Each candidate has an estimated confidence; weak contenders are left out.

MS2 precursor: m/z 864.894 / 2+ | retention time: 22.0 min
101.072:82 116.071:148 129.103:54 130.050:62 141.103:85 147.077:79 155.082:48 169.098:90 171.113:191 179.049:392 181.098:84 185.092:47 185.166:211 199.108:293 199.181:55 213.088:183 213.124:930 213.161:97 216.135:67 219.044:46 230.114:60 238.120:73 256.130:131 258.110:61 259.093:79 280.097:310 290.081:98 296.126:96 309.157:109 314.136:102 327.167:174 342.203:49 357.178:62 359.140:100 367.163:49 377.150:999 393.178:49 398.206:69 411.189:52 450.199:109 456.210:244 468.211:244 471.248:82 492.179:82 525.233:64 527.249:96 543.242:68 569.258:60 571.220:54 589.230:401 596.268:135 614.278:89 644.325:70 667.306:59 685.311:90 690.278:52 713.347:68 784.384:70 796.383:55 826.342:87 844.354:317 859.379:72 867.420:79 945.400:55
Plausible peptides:
1. APTQESAVTPGTPDPTC(+57.02), probability 0.99
Modifications: carbamidomethylation on C17
Calculated mass: 1727.7672 Da
Intensity explained: 70%
Source protein: Tumor necrosis factor receptor superfamily member 13B (TNFRSF13B, O14836)
Position in protein: 239-255
Species: Homo sapiens
Peak labels:
101.072 → immonium Q
141.103 → a2
155.082 → internal PG
169.098 → b2
171.113 → internal AV
179.049 → y1
181.098 → internal PT-H2O
185.092 → internal PD-CO
199.108 → internal PT
213.088 → internal PD
230.114 → internal TQ
238.120 → internal TPG-H2O
256.130 → internal TPG
258.110 → internal QE
280.097 → y2
296.126 → internal TPD-H2O
309.157 → internal PTQ-H2O
314.136 → internal TPD
327.167 → internal PTQ
357.178 → internal TPGT
359.140 → y3-H2O
377.150 → y3
398.206 → b4
411.189 → internal TPDP
456.210 → internal PTQE
468.211 → internal PGTPD
492.179 → y4
527.249 → b5
543.242 → internal PTQES
571.220 → y5-H2O
589.230 → y5
596.268 → b6-H2O
614.278 → b6
667.306 → b7-H2O
685.311 → b7
690.278 → y6
784.384 → b8
826.342 → y8-H2O
844.354 → y8
867.420 → b9-H2O
945.400 → y9

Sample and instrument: This sample is of Homo sapiens origin. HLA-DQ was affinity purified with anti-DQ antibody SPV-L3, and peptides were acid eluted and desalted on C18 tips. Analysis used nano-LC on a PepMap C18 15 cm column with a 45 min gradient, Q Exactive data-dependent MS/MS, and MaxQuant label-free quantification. Recorded for this sample: strain: EBV-transformed B-lymphoblastoid cell line; material: cells; medium: RPMI with 10% fetal calf serum; extract: HLA-DQ bound peptides, anti-DQ affinity purification and acid elution; method: nano-LC C18, Q Exactive data-dependent acquisition, positive mode. Fragmentation type: HCD.